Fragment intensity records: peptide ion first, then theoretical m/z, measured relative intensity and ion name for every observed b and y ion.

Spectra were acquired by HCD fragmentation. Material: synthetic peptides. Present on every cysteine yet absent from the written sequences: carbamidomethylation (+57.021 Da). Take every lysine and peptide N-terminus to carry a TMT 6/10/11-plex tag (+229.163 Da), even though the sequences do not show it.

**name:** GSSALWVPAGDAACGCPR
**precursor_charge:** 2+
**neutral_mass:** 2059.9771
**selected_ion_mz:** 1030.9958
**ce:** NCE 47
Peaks
175.119   16.0 (y1)
272.172   21.0 (y2)
287.192   16.0 (b1)
374.224   25.0 (b2)
432.202   2.0 (y3)
461.256   67.0 (b3)
489.224   7.0 (y4)
532.293   100.0 (b4)
645.377   45.0 (b5)
649.254   2.0 (y5)
720.292   1.0 (y6)
791.329   17.0 (y7)
831.456   7.0 (b6)
930.525   1.0 (b7)
1034.414   1.0 (y10)
1131.467   3.0 (y11)

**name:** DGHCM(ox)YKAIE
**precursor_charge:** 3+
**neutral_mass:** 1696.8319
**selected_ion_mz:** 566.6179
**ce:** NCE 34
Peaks
148.060   10.9 (y1)
261.145   6.2 (y2)
270.142   29.7 (b3++)
345.197   50.0 (b1)
350.158   82.8 (b4++)
402.219   29.7 (b2)
423.675   48.4 (b5++)
505.207   14.1 (b6++)
539.278   100.0 (b3)
648.818   1.6 (y8++)
677.328   3.1 (y9++)
683.836   6.2 (b7++)
689.440   26.6 (y4)
699.308   4.7 (b4)
719.355   4.7 (b8++)
852.503   23.4 (y5)
999.538   3.1 (y6)

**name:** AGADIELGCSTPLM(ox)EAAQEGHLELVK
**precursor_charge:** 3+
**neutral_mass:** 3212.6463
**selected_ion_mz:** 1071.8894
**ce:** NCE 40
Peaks
301.207   12.0 (b1)
358.229   8.0 (b2)
376.276   58.0 (y1)
429.266   11.0 (b3)
475.344   33.0 (y2)
484.311   4.0 (y6++)
544.293   100.0 (b4)
588.428   32.0 (y3)
657.377   32.0 (b5)
676.890   2.0 (y10++)
717.471   39.0 (y4)
786.419   100.0 (b6)
830.555   35.0 (y5)
899.504   40.0 (b7)
955.516   2.0 (y15++)
956.525   30.0 (b8)
967.614   10.0 (y6)
1024.635   19.0 (y7)
1116.556   18.0 (b9)
1129.572   2.0 (y18++)
1153.678   9.0 (y8)
1203.588   15.0 (b10)
1281.736   5.0 (y9)
1304.635   19.0 (b11)
1352.774   8.0 (y10)
1423.811   4.0 (y11)
1514.772   3.0 (b13)
1552.853   3.0 (y12)

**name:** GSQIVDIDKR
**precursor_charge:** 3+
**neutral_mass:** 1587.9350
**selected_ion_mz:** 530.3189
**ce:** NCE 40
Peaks
175.119   23.0 (y1)
266.692   100.0 (y2++)
287.192   3.0 (b1)
324.206   3.0 (y3++)
374.224   3.0 (b2)
380.748   24.0 (y4++)
438.261   2.0 (y5++)
502.282   23.0 (b3)
532.377   7.0 (y2)
544.337   1.0 (y7++)
615.366   13.0 (b4)
647.404   1.0 (y3)
651.883   1.0 (y9++)
707.919   4.0 (b9++)
714.435   5.0 (b5)
760.488   1.0 (y4)
829.462   19.0 (b6)
875.515   2.0 (y5)
974.583   2.0 (y6)
1057.573   7.0 (b8)

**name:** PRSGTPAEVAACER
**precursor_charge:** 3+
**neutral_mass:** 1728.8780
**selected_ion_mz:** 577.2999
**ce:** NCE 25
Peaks
175.119   35.0 (y1)
242.166   3.0 (b2++)
303.637   7.0 (y5++)
304.162   3.0 (y2)
353.171   10.0 (y6++)
364.716   26.0 (b5++)
413.243   5.0 (b6++)
448.761   37.0 (b7++)
464.192   12.0 (y3)
501.737   31.0 (y9++)
513.282   100.0 (b8++)
535.229   45.0 (y4)
562.817   96.0 (b9++)
598.335   64.0 (b10++)
606.266   92.0 (y5)
633.854   25.0 (b11++)
705.335   44.0 (y6)
713.869   16.0 (b12++)
728.425   14.0 (b5)
778.390   49.0 (b13++)
834.377   26.0 (y7)
896.515   12.0 (b7)
905.415   7.0 (y8)
1002.467   17.0 (y9)
1025.558   16.0 (b8)